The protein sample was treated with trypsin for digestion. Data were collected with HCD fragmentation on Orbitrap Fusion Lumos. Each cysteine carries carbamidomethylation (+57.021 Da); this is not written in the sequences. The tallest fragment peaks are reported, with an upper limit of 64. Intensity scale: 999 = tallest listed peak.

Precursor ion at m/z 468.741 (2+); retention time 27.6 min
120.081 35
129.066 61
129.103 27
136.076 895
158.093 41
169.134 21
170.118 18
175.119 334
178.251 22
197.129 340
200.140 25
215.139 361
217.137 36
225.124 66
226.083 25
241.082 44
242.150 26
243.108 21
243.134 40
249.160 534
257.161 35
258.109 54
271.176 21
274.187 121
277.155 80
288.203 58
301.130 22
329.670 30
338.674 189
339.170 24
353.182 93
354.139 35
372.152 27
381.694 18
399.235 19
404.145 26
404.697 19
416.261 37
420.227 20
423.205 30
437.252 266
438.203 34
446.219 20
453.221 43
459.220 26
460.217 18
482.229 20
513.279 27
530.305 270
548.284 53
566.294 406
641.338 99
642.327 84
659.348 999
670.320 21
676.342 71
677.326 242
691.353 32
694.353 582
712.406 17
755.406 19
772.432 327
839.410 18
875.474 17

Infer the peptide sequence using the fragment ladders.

Precursor m/z = 468.741, charge = 2+, neutral mass = 935.467 Da.

Reading the y ions from the C-terminus, with water plus a proton (19.018) as the start:
y1 175.119: +156.101 = R
y2 274.187: +99.068 = V
y3 437.252: +163.065 = Y
y4 566.294: +129.042 = E
y5 694.353: +128.059 = Q
MH+ exceeds the last y ion by 242.12, corresponding to tentatively E + L/I, or K + N, order unknown

The steps fix (242.12 Da)QEYVR, where a mass stands for residues that they leave open.

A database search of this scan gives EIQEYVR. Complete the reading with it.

242.12 = EI (calculated 242.127)
The whole peptide comes to 935.471 Da, against 935.467 measured.

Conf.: 90%
Marked peaks: imm(Y) = 136.08, y1-NH3 = 158.09, y1 = 175.12, a2 = 215.14, b2-H2O = 225.12, internal IQ = 242.15, b2 = 243.13, y2-NH3 = 257.16, internal QE = 258.11, y2 = 274.19, y5-H2O 2+ = 338.67, y5-NH3 2+ = 339.17, b3-H2O = 353.18, y3-NH3 = 420.23, y3 = 437.25, b4-H2O = 482.23, y4-H2O = 548.28, y4 = 566.29, y5-H2O = 676.34, y5-NH3 = 677.33, y5 = 694.35
Likely co-fragmented peptide: YLENQLR (2+), giving b2 = 277.16, y2 = 288.20, y3 = 416.26, y4 = 530.31, y5 = 659.35, y6 = 772.43